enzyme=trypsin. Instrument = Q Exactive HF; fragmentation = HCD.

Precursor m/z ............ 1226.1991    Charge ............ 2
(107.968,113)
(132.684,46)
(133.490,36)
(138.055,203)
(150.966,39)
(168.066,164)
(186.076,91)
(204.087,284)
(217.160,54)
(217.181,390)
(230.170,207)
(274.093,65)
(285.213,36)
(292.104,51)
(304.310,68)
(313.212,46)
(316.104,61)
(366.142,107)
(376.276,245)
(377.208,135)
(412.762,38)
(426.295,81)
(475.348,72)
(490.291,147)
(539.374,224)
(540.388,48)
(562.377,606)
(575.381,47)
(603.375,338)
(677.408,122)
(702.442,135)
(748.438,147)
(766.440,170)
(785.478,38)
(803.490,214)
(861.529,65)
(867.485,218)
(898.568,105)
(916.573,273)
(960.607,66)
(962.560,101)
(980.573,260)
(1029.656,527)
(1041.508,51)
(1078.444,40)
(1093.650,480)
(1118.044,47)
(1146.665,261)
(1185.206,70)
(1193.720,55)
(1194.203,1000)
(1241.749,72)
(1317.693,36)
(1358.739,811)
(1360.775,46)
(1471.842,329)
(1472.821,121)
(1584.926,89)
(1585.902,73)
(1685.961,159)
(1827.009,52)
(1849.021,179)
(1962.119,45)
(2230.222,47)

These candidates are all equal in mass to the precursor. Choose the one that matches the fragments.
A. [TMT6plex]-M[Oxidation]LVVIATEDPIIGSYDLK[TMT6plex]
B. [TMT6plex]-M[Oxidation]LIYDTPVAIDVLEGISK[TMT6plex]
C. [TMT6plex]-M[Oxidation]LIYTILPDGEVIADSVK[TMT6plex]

Answer C: [TMT6plex]-M[Oxidation]LIYTILPDGEVIADSVK[TMT6plex].

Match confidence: 0.99
Peak labels: p-CH4SO^2+ (1194.20) | y11 (1358.74) | y3 (562.38) | b7-CH4SO (1029.66) | b7 (1093.65) | b3 (603.38) | y12 (1471.84) | b6-CH4SO (916.57) | y9 (1146.67) | b6 (980.57) | y1 (376.28) | b3-CH4SO (539.37) | b5 (867.49) | b5-CH4SO (803.49) | tag ion (230.17) | y15 (1849.02) | b4 (766.44) | y14 (1685.96) | b2 (490.29) | y5 (748.44) | b4-CH4SO (702.44) | b1 (377.21) | y4 (677.41) | b6-H2O (962.56) | y13 (1584.93) | b2-CH4SO (426.30) | y2 (475.35) | y7 (960.61) | y6 (861.53) | a3 (575.38) | y16 (1962.12)